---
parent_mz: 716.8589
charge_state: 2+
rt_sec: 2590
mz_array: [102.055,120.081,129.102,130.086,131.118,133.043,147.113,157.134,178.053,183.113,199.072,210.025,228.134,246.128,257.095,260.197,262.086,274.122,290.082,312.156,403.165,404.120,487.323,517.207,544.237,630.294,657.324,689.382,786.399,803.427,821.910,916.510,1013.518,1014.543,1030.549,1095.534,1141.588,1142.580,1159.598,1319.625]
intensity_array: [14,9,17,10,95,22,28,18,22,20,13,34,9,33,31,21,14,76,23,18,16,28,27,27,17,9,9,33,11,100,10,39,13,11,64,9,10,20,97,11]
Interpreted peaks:
102.06  imm. E
129.10  y(1)-H2O
130.09  y(1)-NH3
133.04  imm. C(cam)
147.11  y(1)
228.13  internal NI
246.13  a(2)
260.20  y(2)
262.09  internal C(+57.02)E-CO
274.12  b(2)
290.08  internal C(+57.02)E
403.17  b(3)
404.12  internal C(+57.02)EN
487.32  y(4)
517.21  b(4)
630.29  b(5)
689.38  y(6)
786.40  y(7)-NH3
803.43  y(7)
916.51  y(8)
1013.52  y(9)-NH3
1030.55  y(9)
1141.59  y(10)-H2O
1159.60  y(10)
1319.63  y(11)
Proposed sequence: LC(+57.02)ENINSDNLLK
Certainty: secure
Bonds covered: 9 of 11
Residues the ladder does not order: S7-D8, N9-L10

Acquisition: Cleavage enzyme: trypsin. Instrument used: Q Exactive. Fragmentation used: HCD.